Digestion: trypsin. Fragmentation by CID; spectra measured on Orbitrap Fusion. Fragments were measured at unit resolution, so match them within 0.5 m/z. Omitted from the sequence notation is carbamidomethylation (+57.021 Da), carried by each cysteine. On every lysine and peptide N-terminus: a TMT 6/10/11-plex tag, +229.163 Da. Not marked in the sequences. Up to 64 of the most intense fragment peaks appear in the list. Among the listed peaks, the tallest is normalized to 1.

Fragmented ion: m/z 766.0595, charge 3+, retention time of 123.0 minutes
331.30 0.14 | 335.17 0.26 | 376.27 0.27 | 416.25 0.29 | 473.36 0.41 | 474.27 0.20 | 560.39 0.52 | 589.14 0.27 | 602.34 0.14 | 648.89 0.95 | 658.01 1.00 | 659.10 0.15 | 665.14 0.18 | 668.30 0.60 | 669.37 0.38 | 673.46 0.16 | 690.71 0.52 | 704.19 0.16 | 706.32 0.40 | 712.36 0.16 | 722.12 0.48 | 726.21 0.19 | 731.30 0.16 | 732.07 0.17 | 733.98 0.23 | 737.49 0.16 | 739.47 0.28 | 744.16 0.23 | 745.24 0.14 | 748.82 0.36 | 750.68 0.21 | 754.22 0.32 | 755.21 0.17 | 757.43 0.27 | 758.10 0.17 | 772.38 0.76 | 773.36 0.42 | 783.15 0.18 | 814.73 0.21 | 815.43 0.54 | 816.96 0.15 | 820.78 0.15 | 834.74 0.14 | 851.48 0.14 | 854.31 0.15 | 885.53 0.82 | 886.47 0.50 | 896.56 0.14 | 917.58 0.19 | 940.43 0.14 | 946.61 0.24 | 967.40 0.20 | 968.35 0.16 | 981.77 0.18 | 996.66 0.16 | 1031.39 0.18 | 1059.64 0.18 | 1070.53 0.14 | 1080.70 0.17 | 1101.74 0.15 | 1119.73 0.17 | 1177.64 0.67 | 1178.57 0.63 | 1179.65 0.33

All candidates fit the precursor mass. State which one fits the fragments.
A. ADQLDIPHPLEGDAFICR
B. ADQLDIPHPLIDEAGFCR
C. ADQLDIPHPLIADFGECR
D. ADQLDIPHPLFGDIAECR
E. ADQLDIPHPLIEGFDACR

Candidate C, ADQLDIPHPLIADFGECR. Totals of matched b and y ions: 18 for A, 18 for B, 21 for C, 15 for D and 19 for E.

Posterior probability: 0.99
Assignments: y2+ at 335.17; b2+ at 416.25; b8++ at 560.39; y11++ at 658.01; y5+ at 668.30; y12++ at 706.32; b11++ at 722.12; b12++ at 757.43; b5+ at 772.38; b5+ 13C at 773.36; b13++ at 815.43; y7+ at 854.31; b6+ at 885.53; b6+ 13C at 886.47; y8+ at 967.40; b16++ at 981.77; b8+ at 1119.73; y10+ at 1177.64